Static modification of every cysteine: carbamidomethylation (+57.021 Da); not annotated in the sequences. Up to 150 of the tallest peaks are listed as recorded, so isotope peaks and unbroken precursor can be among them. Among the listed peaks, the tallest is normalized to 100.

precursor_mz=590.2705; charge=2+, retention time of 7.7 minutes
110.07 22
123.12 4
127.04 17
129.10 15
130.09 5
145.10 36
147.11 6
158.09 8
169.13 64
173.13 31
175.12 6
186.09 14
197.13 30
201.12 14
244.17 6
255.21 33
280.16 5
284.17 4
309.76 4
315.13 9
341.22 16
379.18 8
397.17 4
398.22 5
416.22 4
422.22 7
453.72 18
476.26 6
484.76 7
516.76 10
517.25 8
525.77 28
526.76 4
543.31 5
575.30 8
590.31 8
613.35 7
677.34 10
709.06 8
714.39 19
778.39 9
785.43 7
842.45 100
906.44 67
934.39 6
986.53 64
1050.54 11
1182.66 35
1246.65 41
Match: NAECHGINHK, 0.90
Modifications: only the fixed ones; Chemical formula: C47H74N18O16S; Precursor error: +1.1 ppm; Cleavages seen: 5 of 9; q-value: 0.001; Protein's organism: Apis mellifera; Residues the ladder does not order: N1-A2, C4-I7
Peaks accounted for:
imm H 110.07
y1-18 129.10
b2 186.09
b3 315.13
a2 158.09
y1 147.11
y1-17 130.09
y3 398.22
y2 284.17

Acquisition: Organism of origin: Apis mellifera. The sample was digested using trypsin. Data acquired on Q Exactive.